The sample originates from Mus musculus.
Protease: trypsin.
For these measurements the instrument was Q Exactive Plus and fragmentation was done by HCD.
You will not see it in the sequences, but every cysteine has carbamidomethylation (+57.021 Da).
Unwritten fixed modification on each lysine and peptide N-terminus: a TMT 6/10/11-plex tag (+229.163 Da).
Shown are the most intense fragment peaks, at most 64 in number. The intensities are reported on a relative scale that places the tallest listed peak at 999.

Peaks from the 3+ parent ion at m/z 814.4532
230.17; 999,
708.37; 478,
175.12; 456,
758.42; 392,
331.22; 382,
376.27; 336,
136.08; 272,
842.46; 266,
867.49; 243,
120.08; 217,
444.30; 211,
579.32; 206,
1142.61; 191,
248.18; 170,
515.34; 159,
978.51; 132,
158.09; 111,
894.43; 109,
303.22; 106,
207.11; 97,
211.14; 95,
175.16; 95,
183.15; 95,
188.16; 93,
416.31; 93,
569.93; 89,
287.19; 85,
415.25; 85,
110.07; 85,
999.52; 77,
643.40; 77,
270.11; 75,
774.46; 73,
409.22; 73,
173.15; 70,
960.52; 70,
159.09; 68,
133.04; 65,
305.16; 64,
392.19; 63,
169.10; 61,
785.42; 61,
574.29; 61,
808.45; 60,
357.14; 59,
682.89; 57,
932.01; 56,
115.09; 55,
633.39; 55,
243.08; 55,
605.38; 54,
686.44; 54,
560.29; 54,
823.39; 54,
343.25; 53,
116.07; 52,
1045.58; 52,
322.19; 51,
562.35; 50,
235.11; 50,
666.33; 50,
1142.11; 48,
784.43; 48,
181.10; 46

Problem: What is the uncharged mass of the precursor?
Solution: 2440.338 Da = 3 × (m/z − 1.00728).

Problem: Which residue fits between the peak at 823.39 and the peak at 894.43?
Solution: The gap is 71.04, which matches alanine (A), residue mass 71.04.

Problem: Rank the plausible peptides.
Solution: TIAQDYGVLKADEGISFR
Reliability: 0.99

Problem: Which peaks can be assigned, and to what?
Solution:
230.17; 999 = cleaved tag,
708.37; 478 = y6,
175.12; 456 = y1,
758.42; 392 = b5,
331.22; 382 = b1,
376.27; 336 = n/a,
136.08; 272 = immonium Y,
842.46; 266 = y13 2+,
867.49; 243 = b12 2+,
120.08; 217 = immonium F,
444.30; 211 = b2,
579.32; 206 = y5,
1142.61; 191 = n/a,
248.18; 170 = n/a,
515.34; 159 = b3,
978.51; 132 = b7,
158.09; 111 = y1-NH3,
894.43; 109 = y8,
303.22; 106 = a1,
207.11; 97 = internal-SF-CO,
211.14; 95 = n/a,
175.16; 95 = n/a,
183.15; 95 = n/a,
188.16; 93 = n/a,
416.31; 93 = a2,
569.93; 89 = n/a,
287.19; 85 = n/a,
415.25; 85 = n/a,
110.07; 85 = n/a,
999.52; 77 = y16 2+,
643.40; 77 = b4,
270.11; 75 = n/a,
774.46; 73 = b10 2+,
409.22; 73 = y3,
173.15; 70 = n/a,
960.52; 70 = b14 2+,
159.09; 68 = n/a,
133.04; 65 = n/a,
305.16; 64 = y2-NH3,
392.19; 63 = y3-NH3,
169.10; 61 = n/a,
785.42; 61 = n/a,
574.29; 61 = n/a,
808.45; 60 = p-H2O 3+,
357.14; 59 = n/a,
682.89; 57 = y10 2+,
932.01; 56 = b13 2+,
115.09; 55 = n/a,
633.39; 55 = n/a,
243.08; 55 = n/a,
605.38; 54 = n/a,
686.44; 54 = n/a,
560.29; 54 = n/a,
823.39; 54 = y7,
343.25; 53 = n/a,
116.07; 52 = n/a,
1045.58; 52 = n/a,
322.19; 51 = y2,
562.35; 50 = n/a,
235.11; 50 = internal-SF,
666.33; 50 = n/a,
1142.11; 48 = n/a,
784.43; 48 = n/a,
181.10; 46 = n/a

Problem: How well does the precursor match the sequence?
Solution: By calculation the m/z is 814.4529, which means an error of +0.4 ppm.

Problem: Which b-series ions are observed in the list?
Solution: b1, b2, b3, b4, b5, b7, b10, b12, b13 and b14.

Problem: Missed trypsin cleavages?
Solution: Yes: after K10 (1 in all).

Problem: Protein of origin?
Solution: Peroxiredoxin-1 (Prdx1, P35700), residues 111 to 128.